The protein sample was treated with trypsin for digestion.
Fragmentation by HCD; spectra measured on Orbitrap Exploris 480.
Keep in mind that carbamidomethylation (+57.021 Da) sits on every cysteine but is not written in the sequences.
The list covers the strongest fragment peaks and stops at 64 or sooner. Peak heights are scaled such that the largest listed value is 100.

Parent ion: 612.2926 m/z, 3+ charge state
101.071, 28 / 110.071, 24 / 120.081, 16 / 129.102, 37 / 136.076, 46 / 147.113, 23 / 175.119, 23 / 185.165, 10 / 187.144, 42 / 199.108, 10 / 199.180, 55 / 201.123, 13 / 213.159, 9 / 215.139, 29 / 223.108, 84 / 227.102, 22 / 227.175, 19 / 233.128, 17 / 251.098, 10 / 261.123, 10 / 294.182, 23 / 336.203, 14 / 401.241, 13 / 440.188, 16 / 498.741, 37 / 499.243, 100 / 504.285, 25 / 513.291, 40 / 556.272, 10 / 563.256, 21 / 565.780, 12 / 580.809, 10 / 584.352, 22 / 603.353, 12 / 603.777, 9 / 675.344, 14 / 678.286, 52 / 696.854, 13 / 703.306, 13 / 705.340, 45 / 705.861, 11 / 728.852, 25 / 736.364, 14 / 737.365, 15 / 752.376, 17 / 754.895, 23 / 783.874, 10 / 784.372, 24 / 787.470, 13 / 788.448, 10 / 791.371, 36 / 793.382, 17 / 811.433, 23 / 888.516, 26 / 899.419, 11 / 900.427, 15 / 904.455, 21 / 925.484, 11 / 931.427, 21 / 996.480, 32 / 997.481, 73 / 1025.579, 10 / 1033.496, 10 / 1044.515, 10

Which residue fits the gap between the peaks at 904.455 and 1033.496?
Measured gap 129.041 versus residue mass 129.043: a match to glutamate (E).

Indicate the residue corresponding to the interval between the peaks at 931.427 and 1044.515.
Gap 113.088: leucine or isoleucine (L/I), residue mass 113.084.

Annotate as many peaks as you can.
imm. H 110.07, y1 175.12, b4 440.19, y4 563.26, y9++ 565.78, y5 678.29, b7 705.34, b8-H2O 784.37, y6 791.37, y7 904.46, b9 931.43, y8 1033.50, b10 1044.52

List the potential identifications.
TSHNPPAPELLDLCDR
How sure: high, 90%

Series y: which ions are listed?
y1, y4, y5, y6, y7, y8 and y9.